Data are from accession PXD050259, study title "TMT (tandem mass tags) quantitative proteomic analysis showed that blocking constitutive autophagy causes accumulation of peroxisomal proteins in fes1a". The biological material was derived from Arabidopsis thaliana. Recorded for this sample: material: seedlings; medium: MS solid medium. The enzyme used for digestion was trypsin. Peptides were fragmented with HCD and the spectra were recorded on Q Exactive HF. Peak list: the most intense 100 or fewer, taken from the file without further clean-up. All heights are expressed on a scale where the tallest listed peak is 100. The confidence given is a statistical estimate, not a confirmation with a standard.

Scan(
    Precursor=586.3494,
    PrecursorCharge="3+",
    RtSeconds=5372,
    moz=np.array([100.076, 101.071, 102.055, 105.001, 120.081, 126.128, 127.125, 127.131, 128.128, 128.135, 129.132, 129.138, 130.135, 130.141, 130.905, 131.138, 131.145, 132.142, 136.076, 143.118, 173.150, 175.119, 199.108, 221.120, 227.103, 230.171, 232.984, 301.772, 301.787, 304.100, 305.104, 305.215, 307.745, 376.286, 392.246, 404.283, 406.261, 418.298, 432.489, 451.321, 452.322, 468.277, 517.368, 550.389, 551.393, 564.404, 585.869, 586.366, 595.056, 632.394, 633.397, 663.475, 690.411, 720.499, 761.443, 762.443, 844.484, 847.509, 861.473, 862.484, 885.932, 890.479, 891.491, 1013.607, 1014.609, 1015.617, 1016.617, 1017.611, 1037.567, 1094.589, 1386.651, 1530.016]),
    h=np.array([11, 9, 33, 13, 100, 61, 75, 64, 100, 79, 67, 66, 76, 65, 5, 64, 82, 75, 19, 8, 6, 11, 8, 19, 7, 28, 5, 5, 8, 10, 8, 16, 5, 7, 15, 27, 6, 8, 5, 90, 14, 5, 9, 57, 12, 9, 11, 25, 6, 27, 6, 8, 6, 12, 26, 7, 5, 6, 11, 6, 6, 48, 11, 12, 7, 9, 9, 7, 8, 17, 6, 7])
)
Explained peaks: 451.321 y1; 550.389 y2; 663.475 y3; 720.499 y4; 404.283 b1; 517.368 b2; 632.394 b3; 761.443 b4; 890.479 b5; 376.286 a1; 862.484 a5; 102.055 E immonium; 120.081 F immonium; 305.215 cleaved tag; 126.128 tag reporter; 127.125 tag reporter; 127.131 tag reporter; 128.128 tag reporter; 128.135 tag reporter; 129.132 tag reporter; 129.138 tag reporter; 130.135 tag reporter; 130.141 tag reporter; 131.138 tag reporter; 131.145 tag reporter; 132.142 tag reporter; 452.322 y1 iso1; 551.393 y2 iso1; 633.397 b3 iso1; 762.443 b4 iso1
Match: [TMTpro]-VLDEEFGIVK[TMTpro]
P(correct): 99%
Alternative assignments: none in contention
Modifications: a TMTpro tag on the N-terminus and a TMTpro tag on K10
Molecular formula: C69[13C]14H135N13[15N]4O23
Monoisotopic mass: 1756.0268 Da
Backbone bonds with an ion: 9 of 9
Neutral mass: 1756.026 Da